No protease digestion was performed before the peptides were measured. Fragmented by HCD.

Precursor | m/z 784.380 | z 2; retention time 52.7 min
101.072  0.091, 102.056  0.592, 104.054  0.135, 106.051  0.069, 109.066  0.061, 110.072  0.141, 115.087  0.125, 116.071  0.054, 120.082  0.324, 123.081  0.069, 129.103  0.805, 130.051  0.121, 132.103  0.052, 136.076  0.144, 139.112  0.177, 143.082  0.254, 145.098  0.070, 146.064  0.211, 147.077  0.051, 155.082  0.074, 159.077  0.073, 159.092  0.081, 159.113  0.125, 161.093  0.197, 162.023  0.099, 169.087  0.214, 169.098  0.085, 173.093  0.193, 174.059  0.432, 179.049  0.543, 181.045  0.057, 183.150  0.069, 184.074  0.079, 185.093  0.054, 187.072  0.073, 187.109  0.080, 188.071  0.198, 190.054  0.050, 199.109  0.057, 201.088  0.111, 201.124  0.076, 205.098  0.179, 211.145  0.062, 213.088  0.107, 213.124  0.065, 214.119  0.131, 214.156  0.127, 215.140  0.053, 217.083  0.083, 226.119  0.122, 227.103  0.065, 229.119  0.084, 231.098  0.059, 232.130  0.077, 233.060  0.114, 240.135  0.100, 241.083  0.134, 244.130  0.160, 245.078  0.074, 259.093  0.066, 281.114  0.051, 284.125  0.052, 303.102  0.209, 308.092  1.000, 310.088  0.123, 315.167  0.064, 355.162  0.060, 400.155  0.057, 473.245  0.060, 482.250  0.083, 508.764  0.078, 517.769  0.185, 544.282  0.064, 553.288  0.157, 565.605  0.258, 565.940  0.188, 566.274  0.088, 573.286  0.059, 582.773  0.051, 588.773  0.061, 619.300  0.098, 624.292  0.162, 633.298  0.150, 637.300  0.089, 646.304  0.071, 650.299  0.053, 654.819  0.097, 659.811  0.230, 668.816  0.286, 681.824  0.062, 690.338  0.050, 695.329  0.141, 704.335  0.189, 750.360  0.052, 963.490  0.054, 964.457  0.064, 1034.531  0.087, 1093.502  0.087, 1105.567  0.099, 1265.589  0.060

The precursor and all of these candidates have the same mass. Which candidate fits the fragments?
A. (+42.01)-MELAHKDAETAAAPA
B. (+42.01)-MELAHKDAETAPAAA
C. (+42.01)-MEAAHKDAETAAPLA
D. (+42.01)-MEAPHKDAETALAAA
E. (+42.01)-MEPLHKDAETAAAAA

Answer: E
A count of matched b and y ions gives 4 for A, 7 for B, 2 for C, 6 for D and 12 for E.

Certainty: almost certain
Labelled peaks: 161.093 y2+ | 232.130 y3+ | 174.059 b1+ | 303.102 b2+ | 400.155 b3+ | 650.299 b5+ | 964.457 b8+ | 1093.502 b9+ | 1265.589 b11+ | 633.298 b11++ | 668.816 b12++ | 704.335 b13++ | 143.082 y2-H2O+ | 214.119 y3-H2O+ | 588.773 b10-H2O++ | 624.292 b11-H2O++ | 659.811 b12-H2O++ | 695.329 b13-H2O++ | 146.064 a1+ | 226.119 int(TAA-H2O) | 244.130 int(TAA) | 315.167 int(KDA) | 102.056 imm(E) | 104.054 imm(M) | 110.072 imm(H)